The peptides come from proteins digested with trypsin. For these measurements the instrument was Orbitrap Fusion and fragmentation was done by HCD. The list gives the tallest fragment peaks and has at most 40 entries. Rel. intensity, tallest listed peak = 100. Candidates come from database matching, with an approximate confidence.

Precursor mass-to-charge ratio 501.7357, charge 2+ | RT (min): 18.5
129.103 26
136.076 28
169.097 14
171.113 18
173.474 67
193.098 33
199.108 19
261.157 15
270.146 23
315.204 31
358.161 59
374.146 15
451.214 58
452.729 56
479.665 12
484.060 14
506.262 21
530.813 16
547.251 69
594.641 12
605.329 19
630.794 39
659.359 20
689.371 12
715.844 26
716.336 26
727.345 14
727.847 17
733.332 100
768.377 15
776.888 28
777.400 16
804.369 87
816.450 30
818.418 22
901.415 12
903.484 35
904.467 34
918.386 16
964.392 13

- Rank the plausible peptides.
  TPAWGNDGGK - high, 99%

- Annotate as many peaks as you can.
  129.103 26 y_1-H2O
136.076 28 none
169.097 14 none
171.113 18 a_2
173.474 67 none
193.098 33 none
199.108 19 b_2
261.157 15 y_3
270.146 23 b_3
315.204 31 none
358.161 59 y_7-H2O²⁺
374.146 15 none
451.214 58 y_9²⁺
452.729 56 none
479.665 12 none
484.060 14 none
506.262 21 none
530.813 16 none
547.251 69 y_6
594.641 12 none
605.329 19 none
630.794 39 none
659.359 20 none
689.371 12 none
715.844 26 none
716.336 26 none
727.345 14 none
727.847 17 none
733.332 100 y_7
768.377 15 none
776.888 28 none
777.400 16 none
804.369 87 y_8
816.450 30 none
818.418 22 none
901.415 12 y_9
903.484 35 none
904.467 34 none
918.386 16 none
964.392 13 none

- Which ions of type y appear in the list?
  y3, y6, y7, y8 and y9.